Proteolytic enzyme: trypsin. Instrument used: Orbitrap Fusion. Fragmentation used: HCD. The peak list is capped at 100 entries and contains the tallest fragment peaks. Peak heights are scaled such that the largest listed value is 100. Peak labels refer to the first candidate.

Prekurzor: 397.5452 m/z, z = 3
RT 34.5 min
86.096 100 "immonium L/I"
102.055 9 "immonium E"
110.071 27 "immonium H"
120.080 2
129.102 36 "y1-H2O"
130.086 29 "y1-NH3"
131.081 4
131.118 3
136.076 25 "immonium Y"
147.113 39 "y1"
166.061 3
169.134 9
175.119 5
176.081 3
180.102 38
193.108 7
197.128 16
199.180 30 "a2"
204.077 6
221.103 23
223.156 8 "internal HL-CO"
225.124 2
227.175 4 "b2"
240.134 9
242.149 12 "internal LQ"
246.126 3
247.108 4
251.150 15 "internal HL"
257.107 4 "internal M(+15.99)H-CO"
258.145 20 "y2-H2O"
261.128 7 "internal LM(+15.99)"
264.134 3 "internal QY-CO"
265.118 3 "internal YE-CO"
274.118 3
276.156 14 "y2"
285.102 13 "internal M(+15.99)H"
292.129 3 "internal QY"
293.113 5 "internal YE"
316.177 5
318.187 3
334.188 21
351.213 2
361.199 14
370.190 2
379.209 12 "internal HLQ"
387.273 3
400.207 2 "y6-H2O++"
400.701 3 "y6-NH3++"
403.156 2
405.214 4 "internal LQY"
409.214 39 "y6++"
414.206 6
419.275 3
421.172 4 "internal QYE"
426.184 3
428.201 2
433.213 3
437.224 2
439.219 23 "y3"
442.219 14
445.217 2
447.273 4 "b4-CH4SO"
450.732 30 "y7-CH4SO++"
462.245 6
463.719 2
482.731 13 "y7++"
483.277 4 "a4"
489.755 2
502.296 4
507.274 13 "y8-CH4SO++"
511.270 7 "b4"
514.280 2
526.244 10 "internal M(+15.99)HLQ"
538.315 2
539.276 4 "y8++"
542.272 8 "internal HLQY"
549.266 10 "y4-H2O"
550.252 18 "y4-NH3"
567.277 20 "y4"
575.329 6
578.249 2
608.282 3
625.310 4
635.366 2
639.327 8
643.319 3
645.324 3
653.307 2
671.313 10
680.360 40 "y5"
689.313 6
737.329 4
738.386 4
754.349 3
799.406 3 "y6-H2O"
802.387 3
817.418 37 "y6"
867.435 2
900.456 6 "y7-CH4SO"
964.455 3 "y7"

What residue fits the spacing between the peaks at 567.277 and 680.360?
Gap: 113.083 | Match: leucine or isoleucine (L/I) | Residue mass: 113.084

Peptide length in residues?
It has 9 residues.

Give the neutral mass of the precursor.
1189.614 Da, calculated as (m/z − 1.00728) × 3.

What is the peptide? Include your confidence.
LLM(+15.99)HLQYEK
Assignment confidence: firm, 99%

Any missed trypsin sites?
No.

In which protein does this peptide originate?
DExH-box ATP-dependent RNA helicase DExH12 (BRR2A, Q9SYP1), residues 319 to 327; the same sequence is also encoded elsewhere (other genes: 3).